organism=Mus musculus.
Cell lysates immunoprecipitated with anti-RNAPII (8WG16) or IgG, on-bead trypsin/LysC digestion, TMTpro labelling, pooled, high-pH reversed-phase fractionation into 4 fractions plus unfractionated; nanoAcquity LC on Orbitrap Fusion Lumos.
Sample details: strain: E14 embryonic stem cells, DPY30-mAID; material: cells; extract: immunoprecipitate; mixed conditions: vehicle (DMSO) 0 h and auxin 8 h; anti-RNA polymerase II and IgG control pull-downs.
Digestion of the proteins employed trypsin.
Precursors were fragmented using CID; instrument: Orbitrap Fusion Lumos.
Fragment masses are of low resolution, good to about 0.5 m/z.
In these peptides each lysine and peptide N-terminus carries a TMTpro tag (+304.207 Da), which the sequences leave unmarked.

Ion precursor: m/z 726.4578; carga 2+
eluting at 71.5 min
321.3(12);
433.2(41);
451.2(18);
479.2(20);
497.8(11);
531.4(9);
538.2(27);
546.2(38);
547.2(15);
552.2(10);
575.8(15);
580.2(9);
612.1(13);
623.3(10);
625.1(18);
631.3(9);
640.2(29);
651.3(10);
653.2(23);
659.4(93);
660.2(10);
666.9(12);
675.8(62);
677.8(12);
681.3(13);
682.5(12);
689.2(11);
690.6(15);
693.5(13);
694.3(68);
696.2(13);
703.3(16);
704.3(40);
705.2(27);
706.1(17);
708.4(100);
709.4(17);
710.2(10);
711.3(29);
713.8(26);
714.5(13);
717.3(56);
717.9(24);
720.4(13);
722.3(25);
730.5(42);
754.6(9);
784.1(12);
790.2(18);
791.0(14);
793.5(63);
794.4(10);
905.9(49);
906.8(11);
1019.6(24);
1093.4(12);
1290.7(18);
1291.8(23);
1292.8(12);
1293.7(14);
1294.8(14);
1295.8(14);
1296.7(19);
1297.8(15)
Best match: QLLAPSSK
Assignment confidence: 99%
PTMs: only the fixed ones
Precursor error: +0.4 ppm
Intensity explained: 33%
Bond coverage: 7 of 7
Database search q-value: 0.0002
Source protein: Putative helicase MOV-10 (Mov10, P23249)
Location: 810-817
Observed mass: 1450.901 Da
Residues whose order the peaks leave open: none
Matched peaks: {"b3": 659.4, "y5": 793.5, "precursor-H2O^2": 717.3, "b4": 730.5, "b1": 433.2, "b2": 546.2, "y2": 538.2, "y4": 722.3, "y7": 1019.6, "y3": 625.1, "y1": 451.2, "b2 isotope": 547.2, "y5 isotope": 794.4, "b3 isotope": 660.2, "a3": 631.3}